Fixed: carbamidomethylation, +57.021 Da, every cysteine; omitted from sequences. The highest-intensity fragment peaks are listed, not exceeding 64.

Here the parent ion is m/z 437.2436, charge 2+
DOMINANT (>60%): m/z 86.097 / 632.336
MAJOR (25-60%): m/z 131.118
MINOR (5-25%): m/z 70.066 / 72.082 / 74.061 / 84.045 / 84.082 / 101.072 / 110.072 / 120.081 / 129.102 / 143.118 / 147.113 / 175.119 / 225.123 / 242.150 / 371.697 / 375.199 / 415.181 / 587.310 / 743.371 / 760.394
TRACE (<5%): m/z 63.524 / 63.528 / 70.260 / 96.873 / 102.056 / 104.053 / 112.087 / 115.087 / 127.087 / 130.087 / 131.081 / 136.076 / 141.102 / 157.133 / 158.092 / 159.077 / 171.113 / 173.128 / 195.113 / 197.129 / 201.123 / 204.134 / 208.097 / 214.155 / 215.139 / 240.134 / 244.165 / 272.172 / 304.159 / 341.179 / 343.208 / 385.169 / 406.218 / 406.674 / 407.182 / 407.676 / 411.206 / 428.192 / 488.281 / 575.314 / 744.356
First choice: LQGSIAER (prob. 0.99)
PTMs: none | Formula: C36H64N12O13 | Calculated mass: 872.4716 Da | Share of listed intensity explained: 53% | Bond coverage: 7 of 7 | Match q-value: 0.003 | Order not fixed by the main ion series: none
Explained peaks:
84.045 imm(E-H2O)
86.097 imm(L/I)
101.072 imm(Q)
102.056 imm(E)
112.087 imm(R-NH3)
158.092 y1-NH3
173.128 SI-CO internal
175.119 y1
201.123 SI internal
214.155 a2
225.123 b2-NH3
242.150 b2
304.159 y2
371.697 y7-H2O++
375.199 y3
488.281 y4
575.314 y5
632.336 y6
743.371 y7-NH3
760.394 y7

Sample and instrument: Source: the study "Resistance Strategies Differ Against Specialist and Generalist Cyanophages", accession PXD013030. Sample conditions: organism: Synechococcus; treatment: cyanophage infection. For digestion, trypsin was used. Fragmentation by HCD; spectra measured on Q Exactive.